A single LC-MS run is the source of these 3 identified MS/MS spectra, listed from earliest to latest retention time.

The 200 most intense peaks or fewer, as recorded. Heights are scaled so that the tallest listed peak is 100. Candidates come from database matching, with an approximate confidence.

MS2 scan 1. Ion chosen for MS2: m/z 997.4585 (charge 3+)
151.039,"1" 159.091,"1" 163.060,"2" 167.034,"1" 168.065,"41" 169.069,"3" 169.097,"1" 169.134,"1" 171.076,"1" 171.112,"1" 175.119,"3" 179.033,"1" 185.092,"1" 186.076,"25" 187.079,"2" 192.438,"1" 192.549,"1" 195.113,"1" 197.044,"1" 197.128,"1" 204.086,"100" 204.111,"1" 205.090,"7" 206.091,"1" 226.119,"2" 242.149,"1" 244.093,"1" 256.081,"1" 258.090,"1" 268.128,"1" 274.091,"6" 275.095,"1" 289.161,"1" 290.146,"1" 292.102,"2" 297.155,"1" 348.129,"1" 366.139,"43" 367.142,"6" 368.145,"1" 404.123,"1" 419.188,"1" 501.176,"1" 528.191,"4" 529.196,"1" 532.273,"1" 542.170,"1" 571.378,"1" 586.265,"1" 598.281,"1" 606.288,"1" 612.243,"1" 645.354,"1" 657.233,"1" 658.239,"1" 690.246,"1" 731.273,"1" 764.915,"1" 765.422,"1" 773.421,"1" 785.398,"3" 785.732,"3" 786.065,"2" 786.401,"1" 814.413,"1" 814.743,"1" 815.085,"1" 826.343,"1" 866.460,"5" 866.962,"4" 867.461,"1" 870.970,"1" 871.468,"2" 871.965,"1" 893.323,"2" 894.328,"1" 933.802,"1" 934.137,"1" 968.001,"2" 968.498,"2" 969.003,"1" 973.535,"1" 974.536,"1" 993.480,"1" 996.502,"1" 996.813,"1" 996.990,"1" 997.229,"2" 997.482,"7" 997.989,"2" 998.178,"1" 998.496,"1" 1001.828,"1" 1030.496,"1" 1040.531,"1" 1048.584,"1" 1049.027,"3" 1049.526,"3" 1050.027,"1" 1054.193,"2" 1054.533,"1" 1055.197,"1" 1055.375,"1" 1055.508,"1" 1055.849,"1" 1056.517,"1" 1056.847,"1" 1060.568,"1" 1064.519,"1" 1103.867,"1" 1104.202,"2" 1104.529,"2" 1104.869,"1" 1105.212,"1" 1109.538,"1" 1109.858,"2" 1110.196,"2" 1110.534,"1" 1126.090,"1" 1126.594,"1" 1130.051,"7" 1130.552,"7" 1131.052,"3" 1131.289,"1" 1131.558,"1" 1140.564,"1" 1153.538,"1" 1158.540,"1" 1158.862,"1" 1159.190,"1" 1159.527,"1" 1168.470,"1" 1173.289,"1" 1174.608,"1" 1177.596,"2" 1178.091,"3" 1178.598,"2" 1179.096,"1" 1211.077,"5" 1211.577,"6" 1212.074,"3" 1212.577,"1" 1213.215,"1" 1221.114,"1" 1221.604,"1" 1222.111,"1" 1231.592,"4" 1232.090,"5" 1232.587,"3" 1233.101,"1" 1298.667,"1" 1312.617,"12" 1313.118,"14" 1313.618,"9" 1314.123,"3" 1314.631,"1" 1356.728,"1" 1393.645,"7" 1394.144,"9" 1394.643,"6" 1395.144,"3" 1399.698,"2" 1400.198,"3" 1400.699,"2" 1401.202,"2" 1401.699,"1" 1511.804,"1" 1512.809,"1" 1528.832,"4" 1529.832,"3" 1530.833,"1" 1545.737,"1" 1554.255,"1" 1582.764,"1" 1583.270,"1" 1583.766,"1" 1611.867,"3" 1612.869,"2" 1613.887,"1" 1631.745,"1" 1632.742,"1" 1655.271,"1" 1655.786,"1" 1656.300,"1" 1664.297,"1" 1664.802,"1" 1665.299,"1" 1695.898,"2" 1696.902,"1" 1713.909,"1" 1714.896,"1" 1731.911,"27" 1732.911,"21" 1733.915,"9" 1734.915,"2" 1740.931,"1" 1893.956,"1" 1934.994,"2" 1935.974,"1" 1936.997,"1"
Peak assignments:
168.065,HexNAc-2H2O oxonium
169.069,HexNAc-2H2O oxonium 13C
171.112,b(2)
175.119,y(1)
186.076,HexNAc-H2O oxonium
187.079,HexNAc-H2O oxonium 13C
204.086,HexNAc oxonium
205.090,HexNAc oxonium 13C
206.091,HexNAc oxonium 13C2
242.149,b(3)
290.146,y(2)
366.139,HexHexNAc oxonium
367.142,HexHexNAc oxonium 13C
368.145,HexHexNAc oxonium 13C2
419.188,y(3)
528.191,Hex2HexNAc oxonium
529.196,Hex2HexNAc oxonium 13C
532.273,y(4)
645.354,y(5)
764.915,Y0 2+
765.422,Y0 2+ 13C
866.460,b(9)-H2O
867.461,b(9)-H2O 13C
968.001,Y2 2+
968.498,Y2 2+ 13C
969.003,Y2 2+ 13C2
973.535,y(8)
974.536,y(8) 13C
1049.027,Y3 2+
1049.526,Y3 2+ 13C
1050.027,Y3 2+ 13C2
1060.568,y(9)
1130.051,Y4 2+
1130.552,Y4 2+ 13C
1131.052,Y4 2+ 13C2
1131.558,Y4 2+ 13C3
1211.077,Y5 2+
1211.577,Y5 2+ 13C
1212.074,Y5 2+ 13C2
1212.577,Y5 2+ 13C3
1528.832,Y0
1529.832,Y0 13C
1530.833,Y0 13C2
1731.911,Y1
1732.911,Y1 13C
1733.915,Y1 13C2
1734.915,Y1 13C3
1934.994,Y2
Likeliest peptide: LGALNSSLQLLEDR plus an N-glycan near 1461 Da; its composition is open, taking the precursor as the M+1 isotope peak
Conf.: 0.90
Other possibilities: none

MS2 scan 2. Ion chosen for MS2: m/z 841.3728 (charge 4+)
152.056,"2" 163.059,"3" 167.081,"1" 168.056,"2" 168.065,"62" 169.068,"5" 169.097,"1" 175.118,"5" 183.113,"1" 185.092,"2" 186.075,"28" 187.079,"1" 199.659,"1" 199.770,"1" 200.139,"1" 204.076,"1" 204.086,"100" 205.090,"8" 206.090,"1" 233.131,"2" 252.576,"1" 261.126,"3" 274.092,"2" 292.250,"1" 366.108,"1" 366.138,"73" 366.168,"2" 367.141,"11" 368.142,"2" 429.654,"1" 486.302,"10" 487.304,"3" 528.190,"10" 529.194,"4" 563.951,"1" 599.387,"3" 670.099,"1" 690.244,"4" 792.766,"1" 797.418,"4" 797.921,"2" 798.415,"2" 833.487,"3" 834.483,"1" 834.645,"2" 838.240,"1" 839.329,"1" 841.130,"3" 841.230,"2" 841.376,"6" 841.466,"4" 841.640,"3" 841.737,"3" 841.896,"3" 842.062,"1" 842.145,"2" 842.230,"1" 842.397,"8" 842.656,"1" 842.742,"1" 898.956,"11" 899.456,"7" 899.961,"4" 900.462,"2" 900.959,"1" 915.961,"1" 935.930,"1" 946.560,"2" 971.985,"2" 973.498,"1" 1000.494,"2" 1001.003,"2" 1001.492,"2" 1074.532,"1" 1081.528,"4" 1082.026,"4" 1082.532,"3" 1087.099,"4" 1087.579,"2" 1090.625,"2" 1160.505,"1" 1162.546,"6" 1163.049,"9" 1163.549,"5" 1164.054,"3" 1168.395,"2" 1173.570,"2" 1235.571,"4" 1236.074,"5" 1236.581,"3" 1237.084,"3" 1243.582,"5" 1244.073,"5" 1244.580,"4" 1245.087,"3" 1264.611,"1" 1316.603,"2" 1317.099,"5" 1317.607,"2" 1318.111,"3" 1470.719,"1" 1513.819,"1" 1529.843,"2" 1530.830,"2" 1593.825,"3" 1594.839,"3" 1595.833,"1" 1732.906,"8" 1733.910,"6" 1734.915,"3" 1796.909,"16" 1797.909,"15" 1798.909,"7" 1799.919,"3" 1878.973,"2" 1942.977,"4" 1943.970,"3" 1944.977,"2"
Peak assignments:
168.065,HexNAc-2H2O oxonium
169.068,HexNAc-2H2O oxonium 13C
175.118,y(1)
186.075,HexNAc-H2O oxonium
187.079,HexNAc-H2O oxonium 13C
204.086,HexNAc oxonium
205.090,HexNAc oxonium 13C
233.131,a(2)
261.126,b(2)
366.138,HexHexNAc oxonium
367.141,HexHexNAc oxonium 13C
368.142,HexHexNAc oxonium 13C2
486.302,y(4)
487.304,y(4) 13C
528.190,Hex2HexNAc oxonium
529.194,Hex2HexNAc oxonium 13C
599.387,y(5)
797.418,Y0 2+
797.921,Y0 2+ 13C
833.487,y(7)
834.483,y(7) 13C
841.376,parent 4+
898.956,Y1 2+
899.456,Y1 2+ 13C
899.961,Y1 2+ 13C2
900.462,Y1 2+ 13C3
946.560,y(8)
971.985,Y1+Fuc 2+
1000.494,Y2 2+
1001.003,Y2 2+ 13C
1081.528,Y3 2+
1082.026,Y3 2+ 13C
1082.532,Y3 2+ 13C2
1090.625,y(10)
1162.546,Y4 2+
1163.049,Y4 2+ 13C
1163.549,Y4 2+ 13C2
1164.054,Y4 2+ 13C3
1243.582,Y5 2+
1244.073,Y5 2+ 13C
1244.580,Y5 2+ 13C2
1245.087,Y5 2+ 13C3
1593.825,Y0
1594.839,Y0 13C
1595.833,Y0 13C2
1796.909,Y1
1797.909,Y1 13C
1798.909,Y1 13C2
1799.919,Y1 13C3
1942.977,Y1+Fuc
1943.970,Y1+Fuc 13C
1944.977,Y1+Fuc 13C2
Likeliest peptide: M[Oxidation]IEN[Glycan:HexNAc4Hex5Fuc1]GSLSFLPTLR
Conf.: 0.90
Other possibilities: none

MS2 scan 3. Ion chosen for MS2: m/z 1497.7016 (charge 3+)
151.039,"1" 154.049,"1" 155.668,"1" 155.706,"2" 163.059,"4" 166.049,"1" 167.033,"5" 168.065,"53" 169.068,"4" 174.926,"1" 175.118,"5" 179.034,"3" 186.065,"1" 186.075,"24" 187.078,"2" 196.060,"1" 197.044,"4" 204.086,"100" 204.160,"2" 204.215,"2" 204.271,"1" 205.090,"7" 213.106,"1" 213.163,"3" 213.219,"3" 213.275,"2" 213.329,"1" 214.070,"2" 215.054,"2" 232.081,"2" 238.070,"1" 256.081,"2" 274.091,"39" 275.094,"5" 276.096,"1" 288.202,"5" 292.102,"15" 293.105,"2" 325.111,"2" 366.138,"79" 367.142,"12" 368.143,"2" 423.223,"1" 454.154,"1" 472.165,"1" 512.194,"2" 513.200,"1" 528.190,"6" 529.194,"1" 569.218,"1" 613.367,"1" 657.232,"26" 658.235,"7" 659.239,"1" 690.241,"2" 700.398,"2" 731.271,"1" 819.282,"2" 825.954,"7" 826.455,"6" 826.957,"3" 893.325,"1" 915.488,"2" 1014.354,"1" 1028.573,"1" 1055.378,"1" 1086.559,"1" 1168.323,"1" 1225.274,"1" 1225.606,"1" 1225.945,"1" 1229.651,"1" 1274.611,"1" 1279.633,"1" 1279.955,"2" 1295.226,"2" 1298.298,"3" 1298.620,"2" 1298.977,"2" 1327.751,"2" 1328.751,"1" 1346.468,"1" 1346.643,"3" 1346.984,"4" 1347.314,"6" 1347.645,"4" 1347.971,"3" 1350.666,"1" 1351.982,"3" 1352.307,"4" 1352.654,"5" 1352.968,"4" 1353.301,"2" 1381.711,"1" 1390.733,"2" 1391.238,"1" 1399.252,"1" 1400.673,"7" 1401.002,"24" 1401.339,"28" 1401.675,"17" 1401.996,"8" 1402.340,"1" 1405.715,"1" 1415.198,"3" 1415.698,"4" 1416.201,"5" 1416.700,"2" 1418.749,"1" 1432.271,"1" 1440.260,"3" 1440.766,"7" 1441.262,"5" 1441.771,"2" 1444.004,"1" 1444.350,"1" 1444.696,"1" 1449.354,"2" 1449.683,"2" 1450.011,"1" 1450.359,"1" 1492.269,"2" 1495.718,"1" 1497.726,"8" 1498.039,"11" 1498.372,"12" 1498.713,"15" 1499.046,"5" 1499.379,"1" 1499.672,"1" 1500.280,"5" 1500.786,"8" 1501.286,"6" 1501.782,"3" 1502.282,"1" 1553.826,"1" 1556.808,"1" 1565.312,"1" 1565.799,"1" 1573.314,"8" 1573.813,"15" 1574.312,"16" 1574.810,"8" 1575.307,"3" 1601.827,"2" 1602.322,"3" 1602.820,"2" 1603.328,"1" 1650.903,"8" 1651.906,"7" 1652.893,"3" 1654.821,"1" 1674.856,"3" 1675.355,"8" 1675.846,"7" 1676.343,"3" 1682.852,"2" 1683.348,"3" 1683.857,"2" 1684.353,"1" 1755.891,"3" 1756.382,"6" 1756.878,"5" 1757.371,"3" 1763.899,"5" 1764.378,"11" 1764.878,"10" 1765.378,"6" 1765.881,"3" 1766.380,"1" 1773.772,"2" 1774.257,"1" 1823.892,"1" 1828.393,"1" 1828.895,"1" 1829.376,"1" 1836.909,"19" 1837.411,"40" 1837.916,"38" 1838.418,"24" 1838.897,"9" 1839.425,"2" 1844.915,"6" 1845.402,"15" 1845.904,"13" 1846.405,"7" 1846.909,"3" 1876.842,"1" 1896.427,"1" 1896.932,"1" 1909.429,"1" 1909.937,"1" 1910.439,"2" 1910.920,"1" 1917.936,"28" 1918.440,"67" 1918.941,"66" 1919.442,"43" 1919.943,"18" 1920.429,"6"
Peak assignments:
168.065,HexNAc-2H2O oxonium
169.068,HexNAc-2H2O oxonium 13C
175.118,y(1)
186.075,HexNAc-H2O oxonium
187.078,HexNAc-H2O oxonium 13C
204.086,HexNAc oxonium
274.091,NeuAc-H2O oxonium
275.094,NeuAc-H2O oxonium 13C
276.096,NeuAc-H2O oxonium 13C2
288.202,y(2)
292.102,NeuAc oxonium
293.105,NeuAc oxonium 13C
366.138,HexHexNAc oxonium
367.142,HexHexNAc oxonium 13C
368.143,HexHexNAc oxonium 13C2
423.223,int(VPPE)
512.194,HexHexNAcFuc oxonium
513.200,HexHexNAcFuc oxonium 13C
528.190,Hex2HexNAc oxonium
529.194,Hex2HexNAc oxonium 13C
657.232,HexHexNAcNeuAc oxonium
658.235,HexHexNAcNeuAc oxonium 13C
659.239,HexHexNAcNeuAc oxonium 13C2
700.398,y(6)
825.954,y(15) 2+
826.455,y(15) 2+ 13C
826.957,y(15) 2+ 13C2
915.488,y(8)
1028.573,y(9)
1327.751,y(12)
1328.751,y(12) 13C
1500.280,Y1 2+
1500.786,Y1 2+ 13C
1501.286,Y1 2+ 13C2
1501.782,Y1 2+ 13C3
1573.314,Y1+Fuc 2+
1573.813,Y1+Fuc 2+ 13C
1574.312,Y1+Fuc 2+ 13C2
1574.810,Y1+Fuc 2+ 13C3
1601.827,Y2 2+
1602.322,Y2 2+ 13C
1602.820,Y2 2+ 13C2
1603.328,Y2 2+ 13C3
1650.903,y(15)
1651.906,y(15) 13C
1674.856,Y2+Fuc 2+
1675.355,Y2+Fuc 2+ 13C
1675.846,Y2+Fuc 2+ 13C2
1676.343,Y2+Fuc 2+ 13C3
1682.852,Y3 2+
1683.348,Y3 2+ 13C
1683.857,Y3 2+ 13C2
1684.353,Y3 2+ 13C3
1844.915,Y5 2+
1845.402,Y5 2+ 13C
1845.904,Y5 2+ 13C2
1846.405,Y5 2+ 13C3
Likeliest peptide: RSN[Glycan:HexNAc3Hex4Fuc1NeuAc1]YTPITNVPPEVTVLTNSPVELR
Conf.: 0.90
Other possibilities: none

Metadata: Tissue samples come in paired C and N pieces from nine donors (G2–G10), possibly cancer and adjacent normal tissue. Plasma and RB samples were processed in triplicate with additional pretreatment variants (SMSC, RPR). Cleaved with trypsin. Fragmented by HCD.